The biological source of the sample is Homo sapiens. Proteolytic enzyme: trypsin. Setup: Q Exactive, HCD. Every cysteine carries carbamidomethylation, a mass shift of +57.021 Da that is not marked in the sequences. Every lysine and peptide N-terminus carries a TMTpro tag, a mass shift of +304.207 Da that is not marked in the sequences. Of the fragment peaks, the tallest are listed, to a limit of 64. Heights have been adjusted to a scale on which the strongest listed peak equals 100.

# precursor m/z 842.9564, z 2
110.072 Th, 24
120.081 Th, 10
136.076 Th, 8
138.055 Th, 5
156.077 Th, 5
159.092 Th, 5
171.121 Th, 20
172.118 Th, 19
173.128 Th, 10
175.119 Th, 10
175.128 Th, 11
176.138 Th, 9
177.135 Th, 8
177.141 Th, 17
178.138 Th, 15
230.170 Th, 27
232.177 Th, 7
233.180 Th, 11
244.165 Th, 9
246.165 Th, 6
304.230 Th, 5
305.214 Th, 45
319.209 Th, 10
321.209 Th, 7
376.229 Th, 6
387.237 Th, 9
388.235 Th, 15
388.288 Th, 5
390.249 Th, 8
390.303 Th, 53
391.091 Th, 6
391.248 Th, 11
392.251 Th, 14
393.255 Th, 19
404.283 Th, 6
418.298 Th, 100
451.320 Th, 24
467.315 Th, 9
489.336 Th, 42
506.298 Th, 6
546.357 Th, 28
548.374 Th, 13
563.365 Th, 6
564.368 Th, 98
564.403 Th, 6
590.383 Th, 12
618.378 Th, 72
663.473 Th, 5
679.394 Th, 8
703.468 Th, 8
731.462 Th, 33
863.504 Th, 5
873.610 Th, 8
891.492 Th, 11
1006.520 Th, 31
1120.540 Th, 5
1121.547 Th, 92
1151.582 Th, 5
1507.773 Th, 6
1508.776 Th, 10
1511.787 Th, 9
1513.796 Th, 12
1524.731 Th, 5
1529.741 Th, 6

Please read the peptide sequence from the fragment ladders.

For the precursor at m/z 842.9564 in charge state 2+, the neutral mass is 1683.898 Da.

y ions read from the C-terminal end; the starting point is water plus a proton (19.018):
y1 451.320: +432.302 = K(+304.21)
y2 564.368: +113.048 = P(+15.99)
y3 679.394: +115.026 = D
How far from the last y ion to MH+? 1005.51 = residues left unassigned

b series, N-terminal end first, starting from the mass of a proton (1.007):
b1 418.298: +417.291 = L/I with the terminal +304.21
b2 489.336: +71.038 = A
b3 618.378: +129.042 = E
b4 731.462: +113.084 = L/I
b5 891.492: +160.030 = C(+57.02)
b6 1006.520: +115.028 = D
b7 1121.547: +115.027 = D
The gap from the last b ion to the whole peptide (MH+, less water) is 545.35, which corresponds to residues left unassigned

The matching peptide is IAELCDDP[+15.9949]K; 1683.900 Da is its calculated mass. The steps do not tell L from I, so the letters chosen there are not shown by the ladders.

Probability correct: 0.90
What each peak is:
305.214: whole tag
390.303: a1
391.091: CDD internal
418.298: b1
451.320: y1
489.336: b2
546.357: y2-H2O
564.368: y2
590.383: a3
618.378: b3
679.394: y3
703.468: a4
731.462: b4
891.492: b5
1006.520: b6
1121.547: b7